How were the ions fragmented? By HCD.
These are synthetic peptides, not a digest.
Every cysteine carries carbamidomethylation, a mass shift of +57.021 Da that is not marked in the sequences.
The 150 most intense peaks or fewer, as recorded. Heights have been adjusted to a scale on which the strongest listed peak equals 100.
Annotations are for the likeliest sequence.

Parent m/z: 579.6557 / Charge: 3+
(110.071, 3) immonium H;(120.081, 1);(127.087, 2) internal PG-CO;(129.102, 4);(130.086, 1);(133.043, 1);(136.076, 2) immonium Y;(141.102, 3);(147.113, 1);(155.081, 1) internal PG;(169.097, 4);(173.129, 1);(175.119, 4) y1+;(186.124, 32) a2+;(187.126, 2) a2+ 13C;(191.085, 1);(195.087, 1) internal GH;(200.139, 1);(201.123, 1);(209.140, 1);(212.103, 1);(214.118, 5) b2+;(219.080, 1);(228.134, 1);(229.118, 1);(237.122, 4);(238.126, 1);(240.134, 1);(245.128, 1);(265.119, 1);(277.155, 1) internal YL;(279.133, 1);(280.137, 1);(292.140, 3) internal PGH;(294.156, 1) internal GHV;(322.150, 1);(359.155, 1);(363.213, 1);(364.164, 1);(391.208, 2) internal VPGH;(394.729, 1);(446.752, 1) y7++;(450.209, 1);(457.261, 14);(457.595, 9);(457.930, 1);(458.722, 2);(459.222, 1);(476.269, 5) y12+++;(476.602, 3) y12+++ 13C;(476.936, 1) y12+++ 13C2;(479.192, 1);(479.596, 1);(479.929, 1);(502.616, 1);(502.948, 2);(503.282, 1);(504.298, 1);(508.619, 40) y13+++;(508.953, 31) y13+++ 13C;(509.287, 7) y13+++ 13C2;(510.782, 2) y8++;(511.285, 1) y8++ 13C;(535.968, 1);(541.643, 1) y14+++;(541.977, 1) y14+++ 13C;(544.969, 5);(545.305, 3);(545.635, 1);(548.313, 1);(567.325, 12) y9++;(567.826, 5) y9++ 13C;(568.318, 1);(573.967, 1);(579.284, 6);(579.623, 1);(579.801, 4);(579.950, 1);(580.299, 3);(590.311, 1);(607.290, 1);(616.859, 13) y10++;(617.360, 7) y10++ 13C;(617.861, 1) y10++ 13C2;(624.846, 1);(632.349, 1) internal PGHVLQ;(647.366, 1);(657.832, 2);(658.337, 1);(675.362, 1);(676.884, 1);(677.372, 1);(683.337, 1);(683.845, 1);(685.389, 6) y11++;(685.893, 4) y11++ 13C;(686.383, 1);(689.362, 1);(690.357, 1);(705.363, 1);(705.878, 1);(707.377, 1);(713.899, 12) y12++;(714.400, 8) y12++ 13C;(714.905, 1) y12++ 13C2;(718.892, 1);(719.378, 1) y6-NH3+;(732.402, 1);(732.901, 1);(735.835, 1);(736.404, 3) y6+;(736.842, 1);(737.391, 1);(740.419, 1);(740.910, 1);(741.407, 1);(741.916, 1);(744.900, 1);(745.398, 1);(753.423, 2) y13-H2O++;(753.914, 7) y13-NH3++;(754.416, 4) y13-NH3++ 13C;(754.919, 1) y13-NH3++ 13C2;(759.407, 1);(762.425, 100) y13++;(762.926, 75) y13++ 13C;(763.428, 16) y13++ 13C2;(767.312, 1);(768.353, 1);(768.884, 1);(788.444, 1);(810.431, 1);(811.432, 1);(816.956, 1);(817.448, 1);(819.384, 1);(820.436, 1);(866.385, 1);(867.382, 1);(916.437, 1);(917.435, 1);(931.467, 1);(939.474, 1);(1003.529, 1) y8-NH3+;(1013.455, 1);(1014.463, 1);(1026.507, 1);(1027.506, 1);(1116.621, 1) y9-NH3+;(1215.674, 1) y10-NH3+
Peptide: NVPGHVLQRPSYLTR
Estimated confidence: confident
Close rivals: none
Calculated monoisotopic mass: 1735.9482 Da | Error: -1.7 ppm | Cleavages seen: 10 of 14 | Measured neutral mass: 1735.945 Da | Order not shown by the fragments: P10-T14
Probable second peptide in the scan: KYINSTLPNDSENIK (3+, m/z 579.30): y1+ at 147.113, y4+ at 503.282, y5+ at 590.311, y7+ at 819.384, y8+ at 916.437